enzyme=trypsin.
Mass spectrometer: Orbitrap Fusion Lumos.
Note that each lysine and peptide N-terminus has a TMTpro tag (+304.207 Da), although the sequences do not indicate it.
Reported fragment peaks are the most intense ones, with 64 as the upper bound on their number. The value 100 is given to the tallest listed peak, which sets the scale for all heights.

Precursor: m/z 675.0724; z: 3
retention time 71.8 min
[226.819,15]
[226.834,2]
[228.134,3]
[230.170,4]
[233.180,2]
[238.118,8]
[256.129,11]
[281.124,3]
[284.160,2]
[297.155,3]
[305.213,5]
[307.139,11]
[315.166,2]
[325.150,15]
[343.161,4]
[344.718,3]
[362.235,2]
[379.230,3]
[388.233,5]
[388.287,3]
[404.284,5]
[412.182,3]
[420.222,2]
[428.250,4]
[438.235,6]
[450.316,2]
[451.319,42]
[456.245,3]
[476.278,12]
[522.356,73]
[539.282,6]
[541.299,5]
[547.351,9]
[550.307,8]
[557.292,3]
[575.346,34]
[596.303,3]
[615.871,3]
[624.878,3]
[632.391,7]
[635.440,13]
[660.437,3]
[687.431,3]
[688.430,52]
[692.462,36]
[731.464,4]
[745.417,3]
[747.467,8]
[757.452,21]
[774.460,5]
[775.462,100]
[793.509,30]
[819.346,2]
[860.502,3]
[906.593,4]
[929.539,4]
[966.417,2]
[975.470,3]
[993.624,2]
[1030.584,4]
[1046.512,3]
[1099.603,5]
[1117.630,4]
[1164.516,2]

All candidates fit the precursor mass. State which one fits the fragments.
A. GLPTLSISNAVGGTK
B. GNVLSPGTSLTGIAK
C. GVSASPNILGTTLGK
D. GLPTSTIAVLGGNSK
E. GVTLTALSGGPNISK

B, peptide GNVLSPGTSLTGIAK. Looking at matched b and y ions, we get 2 for A, 15 for B, 4 for C, 3 for D and 2 for E.

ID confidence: 0.99
Interpreted peaks: 775.462 = b5, 522.356 = y2, 688.430 = b4, 451.319 = y1, 692.462 = y4, 575.346 = b3, 793.509 = y5, 757.452 = b5-H2O, 635.440 = y3, 476.278 = b2, 256.129 = int PGT, 547.351 = a3, 238.118 = int PGT-H2O, 747.467 = a5, 1099.603 = b9-H2O, 305.213 = intact tag, 343.161 = int SPGT, 1030.584 = b8, 929.539 = b7, 906.593 = y6, 624.878 = y10²⁺, 557.292 = int PGTSLT, 660.437 = a4, 456.245 = int PGTSL, 615.871 = y10-H2O²⁺, 993.624 = y7, 362.235 = b1